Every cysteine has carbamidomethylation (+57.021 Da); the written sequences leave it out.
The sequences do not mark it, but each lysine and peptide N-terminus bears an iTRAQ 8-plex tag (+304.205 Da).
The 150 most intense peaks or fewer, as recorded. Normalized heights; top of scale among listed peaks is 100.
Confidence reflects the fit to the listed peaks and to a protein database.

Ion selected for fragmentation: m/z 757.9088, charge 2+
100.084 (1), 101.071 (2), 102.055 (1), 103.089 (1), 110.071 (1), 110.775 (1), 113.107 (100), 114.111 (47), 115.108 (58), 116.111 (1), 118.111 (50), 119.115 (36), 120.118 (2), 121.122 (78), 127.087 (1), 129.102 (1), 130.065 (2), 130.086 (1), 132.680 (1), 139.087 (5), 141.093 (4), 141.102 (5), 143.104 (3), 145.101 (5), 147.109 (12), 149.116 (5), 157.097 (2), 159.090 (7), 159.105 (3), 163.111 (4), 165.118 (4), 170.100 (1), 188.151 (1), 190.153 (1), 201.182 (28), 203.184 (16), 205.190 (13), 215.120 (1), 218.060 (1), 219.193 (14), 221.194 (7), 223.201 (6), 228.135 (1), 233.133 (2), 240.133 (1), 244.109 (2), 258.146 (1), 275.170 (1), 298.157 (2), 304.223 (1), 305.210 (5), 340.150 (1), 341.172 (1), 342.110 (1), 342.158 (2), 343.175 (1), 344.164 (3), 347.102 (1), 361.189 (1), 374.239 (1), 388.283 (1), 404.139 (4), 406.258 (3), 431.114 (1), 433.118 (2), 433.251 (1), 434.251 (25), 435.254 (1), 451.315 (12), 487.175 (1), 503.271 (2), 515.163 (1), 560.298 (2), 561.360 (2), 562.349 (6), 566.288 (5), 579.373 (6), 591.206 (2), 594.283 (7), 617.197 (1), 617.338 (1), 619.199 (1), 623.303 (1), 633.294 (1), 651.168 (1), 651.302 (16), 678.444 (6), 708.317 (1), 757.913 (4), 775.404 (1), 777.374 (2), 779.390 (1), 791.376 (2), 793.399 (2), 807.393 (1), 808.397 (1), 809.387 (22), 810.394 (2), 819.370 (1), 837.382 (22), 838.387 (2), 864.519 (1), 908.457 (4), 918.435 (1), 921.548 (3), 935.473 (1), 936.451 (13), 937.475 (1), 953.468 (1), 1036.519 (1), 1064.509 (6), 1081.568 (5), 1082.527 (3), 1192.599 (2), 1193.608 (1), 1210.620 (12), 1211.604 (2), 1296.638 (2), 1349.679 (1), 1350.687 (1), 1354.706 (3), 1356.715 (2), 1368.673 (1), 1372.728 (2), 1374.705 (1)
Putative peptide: ECGWVQK [99%]
Molecular formula: C53[13C]14H107N17[15N]2O18S | Calculated monoisotopic mass: 1513.8173 Da | Error: -9.4 ppm | Share of listed intensity explained: 71% | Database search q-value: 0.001
Assigned peaks: 101.071 imm Q, 102.055 imm E, 113.107 reporter ion, 114.111 reporter ion, 115.108 reporter ion, 116.111 reporter ion, 118.111 reporter ion, 119.115 reporter ion, 120.118 reporter ion, 121.122 reporter ion, 159.090 imm W, 305.210 whole tag, 343.175 internal GWV, 404.139 internal CGW, 406.258 a1, 434.251 b1, 435.254 b1 M+1, 451.315 y1, 561.360 y2-H2O, 562.349 y2-NH3, 566.288 a2, 579.373 y2, 594.283 b2, 623.303 a3, 633.294 b3-H2O, 651.302 b3, 678.444 y3, 757.913 parent²⁺, 809.387 a4, 810.394 a4 M+1, 819.370 b4-H2O, 837.382 b4, 838.387 b4 M+1, 864.519 y4, 908.457 a5, 918.435 b5-H2O, 921.548 y5, 936.451 b5, 1036.519 a6, 1064.509 b6, 1081.568 y6

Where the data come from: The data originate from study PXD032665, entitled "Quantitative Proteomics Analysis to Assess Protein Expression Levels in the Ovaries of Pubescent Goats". Sample: Capra hircus. Experimental condition: strain: Anhui white goat; material: ovary; itraq mix: prepubertal and pubertal ovaries. Proteolytic enzyme: trypsin. MS used: Q Exactive HF.